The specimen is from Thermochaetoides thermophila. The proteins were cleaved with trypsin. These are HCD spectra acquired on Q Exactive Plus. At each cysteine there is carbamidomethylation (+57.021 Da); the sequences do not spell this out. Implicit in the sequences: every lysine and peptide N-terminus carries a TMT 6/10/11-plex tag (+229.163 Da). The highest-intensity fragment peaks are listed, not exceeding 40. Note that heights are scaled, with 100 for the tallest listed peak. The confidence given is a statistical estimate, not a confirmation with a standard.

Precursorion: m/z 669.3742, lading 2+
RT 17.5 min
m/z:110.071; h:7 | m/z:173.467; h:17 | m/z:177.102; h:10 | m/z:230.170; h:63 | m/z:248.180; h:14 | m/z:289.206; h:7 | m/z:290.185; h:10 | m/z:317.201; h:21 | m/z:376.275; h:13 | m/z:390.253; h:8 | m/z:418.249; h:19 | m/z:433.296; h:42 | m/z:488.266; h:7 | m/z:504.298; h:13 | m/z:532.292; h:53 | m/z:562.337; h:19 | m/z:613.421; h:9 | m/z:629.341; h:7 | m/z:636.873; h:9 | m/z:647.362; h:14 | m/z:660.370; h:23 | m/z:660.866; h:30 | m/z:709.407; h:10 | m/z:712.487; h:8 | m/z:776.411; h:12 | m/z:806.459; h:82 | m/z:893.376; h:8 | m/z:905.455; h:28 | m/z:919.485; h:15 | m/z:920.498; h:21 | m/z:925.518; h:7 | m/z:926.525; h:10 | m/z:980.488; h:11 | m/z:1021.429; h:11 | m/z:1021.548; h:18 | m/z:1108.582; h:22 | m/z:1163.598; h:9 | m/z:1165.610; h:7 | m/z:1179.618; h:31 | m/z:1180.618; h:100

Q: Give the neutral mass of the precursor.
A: 1336.734 Da, from (m/z − 1.00728) × 2.

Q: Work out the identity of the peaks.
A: 376.275 y1 +K, 433.296 y2 +G, 562.337 y3 +E, 709.407 y4 +F, 806.459 y5 +P, 920.498 y6 +N, 1021.548 y7 +T, 317.201 b1 +S, 418.249 b2 +T, 532.292 b3 +N, 629.341 b4 +P, 776.411 b5 +F, 905.455 b6 +E, 289.206 a1, 390.253 a2, 504.298 a3, 660.370 prec-H2O^2, 660.866 prec-NH3^2, 230.170 cleaved tag

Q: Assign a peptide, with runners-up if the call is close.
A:
1) STNPFEGK - 99%

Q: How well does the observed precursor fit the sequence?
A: We calculate m/z 669.3769, so the error is -4.0 ppm.